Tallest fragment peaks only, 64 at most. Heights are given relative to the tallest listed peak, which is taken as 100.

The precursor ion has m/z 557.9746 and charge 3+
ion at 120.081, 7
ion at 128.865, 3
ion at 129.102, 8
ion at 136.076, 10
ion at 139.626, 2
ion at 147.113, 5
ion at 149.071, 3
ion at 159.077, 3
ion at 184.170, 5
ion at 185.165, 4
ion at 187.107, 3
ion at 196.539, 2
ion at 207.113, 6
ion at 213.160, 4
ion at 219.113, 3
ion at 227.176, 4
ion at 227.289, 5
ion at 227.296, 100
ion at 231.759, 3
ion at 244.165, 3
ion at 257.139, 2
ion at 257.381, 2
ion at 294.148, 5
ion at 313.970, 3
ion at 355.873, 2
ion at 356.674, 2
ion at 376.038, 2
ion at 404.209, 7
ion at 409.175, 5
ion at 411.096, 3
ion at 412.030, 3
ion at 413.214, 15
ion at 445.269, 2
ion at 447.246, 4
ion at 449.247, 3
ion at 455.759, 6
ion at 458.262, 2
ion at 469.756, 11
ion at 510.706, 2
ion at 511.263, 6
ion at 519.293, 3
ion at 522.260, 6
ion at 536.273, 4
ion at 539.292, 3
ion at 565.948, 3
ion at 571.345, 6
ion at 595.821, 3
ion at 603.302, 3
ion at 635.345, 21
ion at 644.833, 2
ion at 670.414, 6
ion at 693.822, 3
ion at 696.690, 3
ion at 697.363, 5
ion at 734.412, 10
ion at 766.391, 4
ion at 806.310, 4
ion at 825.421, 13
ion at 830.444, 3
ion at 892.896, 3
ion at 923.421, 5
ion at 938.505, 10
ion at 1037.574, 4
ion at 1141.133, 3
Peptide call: GTGRIPDQLVILDM(+15.99)K
Probability: 0.99
Lower-ranked matches: none in contention
Elemental formula: C72H126N20O23S; Calculated monoisotopic mass: 1670.9025 Da; Error: -0.3 ppm; Explained intensity: 36%; Cleavages seen: 9 of 14; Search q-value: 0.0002; Organism: Homo sapiens; Neutral mass: 1670.902 Da; Order not fixed by the main ion series: G1-T2, G3-D7
Ion assignments:
129.10: y1-18
147.11: y1
159.08: b2
294.15: y2
404.21: b8-18^2+
409.18: y3
413.21: b8^2+
458.26: y4-64
469.76: b9^2+
519.29: b10^2+
522.26: y4
571.35: y5-64
635.35: y5
670.41: y6-64
697.36: b7
734.41: y6
825.42: b8
938.51: b9
1037.57: b10

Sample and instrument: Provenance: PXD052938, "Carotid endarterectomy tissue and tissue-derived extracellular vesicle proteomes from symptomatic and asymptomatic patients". Material from Homo sapiens was analysed. The enzyme used for digestion was trypsin. Instrument: Orbitrap Exploris 480 (fragmentation by HCD).